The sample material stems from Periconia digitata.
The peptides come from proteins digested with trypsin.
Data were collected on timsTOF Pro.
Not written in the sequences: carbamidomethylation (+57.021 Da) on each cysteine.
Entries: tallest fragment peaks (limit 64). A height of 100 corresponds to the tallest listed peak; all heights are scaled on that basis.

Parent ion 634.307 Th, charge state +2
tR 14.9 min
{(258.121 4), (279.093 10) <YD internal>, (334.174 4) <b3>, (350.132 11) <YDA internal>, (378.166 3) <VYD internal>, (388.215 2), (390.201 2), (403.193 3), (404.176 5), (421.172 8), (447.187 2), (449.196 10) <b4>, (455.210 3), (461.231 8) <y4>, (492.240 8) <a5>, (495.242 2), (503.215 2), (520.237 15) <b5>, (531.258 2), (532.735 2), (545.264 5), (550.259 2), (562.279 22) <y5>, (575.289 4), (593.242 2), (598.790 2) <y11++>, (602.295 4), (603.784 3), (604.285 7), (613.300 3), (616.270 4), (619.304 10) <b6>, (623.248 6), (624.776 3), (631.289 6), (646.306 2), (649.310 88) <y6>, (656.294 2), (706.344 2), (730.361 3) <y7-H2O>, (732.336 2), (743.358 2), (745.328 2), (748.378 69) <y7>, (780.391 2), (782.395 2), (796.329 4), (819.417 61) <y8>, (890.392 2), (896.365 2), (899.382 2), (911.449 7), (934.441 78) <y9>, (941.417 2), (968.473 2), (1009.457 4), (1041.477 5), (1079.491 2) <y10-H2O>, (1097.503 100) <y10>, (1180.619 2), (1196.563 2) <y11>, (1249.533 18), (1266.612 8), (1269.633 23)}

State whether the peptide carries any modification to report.
No modification to report.

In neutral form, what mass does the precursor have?
Neutral mass = 2 × (m/z − 1.00728) = 1266.599 Da.

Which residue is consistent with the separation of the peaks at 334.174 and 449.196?
A difference of 115.022 is observed; it matches aspartate (D), residue mass 115.027.

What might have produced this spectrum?
AVYDAVSTANEK
How sure: firm

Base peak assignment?
The peak at m/z 1097.503 is y10: the last 10 residues (YDAVSTANEK), charge 1+.

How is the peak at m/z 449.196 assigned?
Peak m/z 449.196 -> b4: the first 4 residues (AVYD), charge 1+.

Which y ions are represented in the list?
y4, y5, y6, y7, y8, y9, y10 and y11.

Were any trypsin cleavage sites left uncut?
Zero.